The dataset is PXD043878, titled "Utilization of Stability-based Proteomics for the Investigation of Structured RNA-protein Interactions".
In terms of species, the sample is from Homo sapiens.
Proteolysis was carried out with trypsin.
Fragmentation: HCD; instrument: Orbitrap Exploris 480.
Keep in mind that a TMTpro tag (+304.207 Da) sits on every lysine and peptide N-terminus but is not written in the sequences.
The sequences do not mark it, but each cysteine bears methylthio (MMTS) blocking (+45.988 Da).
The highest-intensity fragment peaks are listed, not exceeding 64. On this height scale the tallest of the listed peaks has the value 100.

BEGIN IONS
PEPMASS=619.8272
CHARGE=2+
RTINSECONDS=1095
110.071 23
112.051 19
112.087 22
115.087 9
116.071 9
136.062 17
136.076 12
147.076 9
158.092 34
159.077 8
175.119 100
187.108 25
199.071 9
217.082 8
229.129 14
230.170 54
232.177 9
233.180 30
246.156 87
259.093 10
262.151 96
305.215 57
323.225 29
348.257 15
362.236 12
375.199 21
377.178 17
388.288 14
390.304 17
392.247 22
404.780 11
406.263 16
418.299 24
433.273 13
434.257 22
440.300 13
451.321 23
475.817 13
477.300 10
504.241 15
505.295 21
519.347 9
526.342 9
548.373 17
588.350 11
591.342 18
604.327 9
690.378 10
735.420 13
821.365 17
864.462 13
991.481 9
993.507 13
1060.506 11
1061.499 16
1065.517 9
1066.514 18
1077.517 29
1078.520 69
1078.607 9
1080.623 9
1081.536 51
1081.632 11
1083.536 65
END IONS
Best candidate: LTSEEEAR - 99%
Calculated monoisotopic mass: 1237.6475 Da
Source protein: L-lactate dehydrogenase A chain (LDHA, P00338)
Taxon: Homo sapiens
Cleavage: one end was not made by the enzyme
Order not shown by the fragments: S3-E4
Peaks accounted for: 175.12 y(1)+ | 246.16 y(2)+ | 375.20 y(3)+ | 504.24 y(4)+ | 821.37 y(7)+ | 418.30 b(1)+ | 519.35 b(2)+ | 735.42 b(4)+ | 864.46 b(5)+ | 993.51 b(6)+ | 158.09 y(1)-NH3+ | 229.13 y(2)-NH3+ | 390.30 a(1)+ | 112.09 imm(R-NH3) | 305.22 cleaved tag